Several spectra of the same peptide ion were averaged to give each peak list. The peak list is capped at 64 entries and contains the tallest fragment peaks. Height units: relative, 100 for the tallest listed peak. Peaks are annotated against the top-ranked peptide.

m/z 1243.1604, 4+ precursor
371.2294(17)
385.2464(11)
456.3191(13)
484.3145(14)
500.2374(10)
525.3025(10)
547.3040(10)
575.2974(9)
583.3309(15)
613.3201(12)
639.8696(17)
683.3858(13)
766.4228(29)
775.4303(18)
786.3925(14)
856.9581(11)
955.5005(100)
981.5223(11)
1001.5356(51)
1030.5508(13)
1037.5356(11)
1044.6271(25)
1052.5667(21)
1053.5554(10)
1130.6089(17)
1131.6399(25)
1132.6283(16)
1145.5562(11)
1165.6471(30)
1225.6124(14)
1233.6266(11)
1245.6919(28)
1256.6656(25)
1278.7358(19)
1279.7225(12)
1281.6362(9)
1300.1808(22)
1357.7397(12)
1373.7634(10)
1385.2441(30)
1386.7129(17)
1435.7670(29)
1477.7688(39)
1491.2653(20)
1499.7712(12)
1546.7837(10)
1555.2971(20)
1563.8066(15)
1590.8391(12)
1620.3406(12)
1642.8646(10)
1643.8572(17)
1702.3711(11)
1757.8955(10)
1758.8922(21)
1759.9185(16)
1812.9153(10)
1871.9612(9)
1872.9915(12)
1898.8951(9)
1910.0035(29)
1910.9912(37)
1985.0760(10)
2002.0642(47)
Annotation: 1044.63: y9 | 1131.64: y10 +S | 1245.69: y11 +N | 1373.76: y12 +K | 1256.67: y22 2+ | 1300.18: y23 2+ +S | 1385.24: y25 2+ +GL | 1435.77: y26 2+ +T | 1499.77: y27 2+ +Q | 1563.81: y28 2+ +Q | 981.52: b9 | 1052.57: b10 +A | 1165.65: b11 +I | 583.33: b11 2+ | 1278.74: b12 +I | 639.87: b12 2+ | 683.39: b13 2+ +S | 1546.78: b29 2+ | 1620.34: b30 2+ +F | 1491.27: y27-NH3 2+ | 1555.30: y28-NH3 2+ | 775.43: b15-H2O 2+ | 856.96: b16-H2O 2+ | 1910.99: b35-H2O 2+ | 385.25: internal-AIIS | 1053.56: b10 isotope | 1132.63: y10 isotope | 1279.72: b12 isotope
Best candidate: VLDDPKVDVAIISTTYIQQTGLSPVHDSVFIEDKNSPYVNILVAR [strong]
Formula: C224H358N56O71 | Theoretical neutral mass: 4968.6124 Da | Protein: Lipoprotein 28 (nlpA, P04846) | Protein positions: 191-235 | Protein's organism: Escherichia coli | Residues the ladder does not order: V1-V9, T14-I17, G21-L22, P24-V29, I31-D33, P37-R45

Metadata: Sample source (organism): Escherichia coli. Fragmented using HCD.